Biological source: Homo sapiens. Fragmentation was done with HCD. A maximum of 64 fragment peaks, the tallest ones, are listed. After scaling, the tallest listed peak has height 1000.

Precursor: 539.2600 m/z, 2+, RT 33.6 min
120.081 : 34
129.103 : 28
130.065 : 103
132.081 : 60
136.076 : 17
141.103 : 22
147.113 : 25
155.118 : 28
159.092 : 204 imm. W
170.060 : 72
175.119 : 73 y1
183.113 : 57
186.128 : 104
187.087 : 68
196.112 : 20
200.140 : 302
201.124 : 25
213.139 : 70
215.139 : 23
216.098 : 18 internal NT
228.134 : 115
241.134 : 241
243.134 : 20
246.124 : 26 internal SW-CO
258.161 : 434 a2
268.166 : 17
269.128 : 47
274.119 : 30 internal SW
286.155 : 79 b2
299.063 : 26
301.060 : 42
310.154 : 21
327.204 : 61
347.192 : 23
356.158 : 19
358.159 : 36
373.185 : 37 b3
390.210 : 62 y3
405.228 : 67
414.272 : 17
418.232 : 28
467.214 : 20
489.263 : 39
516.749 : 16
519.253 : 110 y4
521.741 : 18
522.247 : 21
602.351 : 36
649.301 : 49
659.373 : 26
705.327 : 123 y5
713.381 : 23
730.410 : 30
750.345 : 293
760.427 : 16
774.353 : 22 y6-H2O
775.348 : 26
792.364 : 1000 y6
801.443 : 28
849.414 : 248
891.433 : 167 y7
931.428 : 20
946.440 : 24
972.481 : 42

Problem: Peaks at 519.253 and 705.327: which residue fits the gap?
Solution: Observed difference: 186.074. Matching residue: tryptophan (W). Residue mass: 186.079.

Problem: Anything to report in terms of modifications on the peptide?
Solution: None to report.

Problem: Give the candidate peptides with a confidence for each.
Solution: WVSWENTR, probability 0.99

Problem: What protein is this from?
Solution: Hyaluronidase-1 (HYAL1, Q12794), residues 321 to 328.

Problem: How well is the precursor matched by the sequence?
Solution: m/z (calc) = 539.2592; error = +1.4 ppm.

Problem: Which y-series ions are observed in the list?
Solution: y1, y3, y4, y5, y6 and y7.